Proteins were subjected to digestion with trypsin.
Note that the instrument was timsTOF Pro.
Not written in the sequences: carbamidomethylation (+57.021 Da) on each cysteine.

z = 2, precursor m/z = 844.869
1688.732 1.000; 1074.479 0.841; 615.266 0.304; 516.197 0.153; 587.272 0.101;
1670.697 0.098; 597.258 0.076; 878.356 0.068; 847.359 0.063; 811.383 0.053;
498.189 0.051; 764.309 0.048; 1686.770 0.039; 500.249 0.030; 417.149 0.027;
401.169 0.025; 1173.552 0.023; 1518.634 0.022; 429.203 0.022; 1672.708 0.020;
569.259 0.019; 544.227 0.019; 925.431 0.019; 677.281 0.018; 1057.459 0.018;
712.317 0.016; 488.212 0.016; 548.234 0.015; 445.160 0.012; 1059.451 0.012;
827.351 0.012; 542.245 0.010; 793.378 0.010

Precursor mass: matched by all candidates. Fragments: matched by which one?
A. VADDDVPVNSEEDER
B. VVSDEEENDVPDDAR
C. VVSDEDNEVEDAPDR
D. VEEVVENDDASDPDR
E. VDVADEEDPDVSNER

Best fit: A

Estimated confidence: 0.99
Peak annotations:
- 548.234: y4
- 677.281: y5
- 764.309: y6
- 878.356: y7
- 1074.479: y9
- 1173.552: y10
- 587.272: y10^2+
- 1518.634: y13
- 401.169: b4
- 516.197: b5
- 615.266: b6
- 712.317: b7
- 811.383: b8
- 925.431: b9
- 1057.459: y9-NH3
- 498.189: b5-H2O
- 597.258: b6-H2O
- 793.378: b8-H2O
- 1688.732: prec
- 445.160: internal DDDV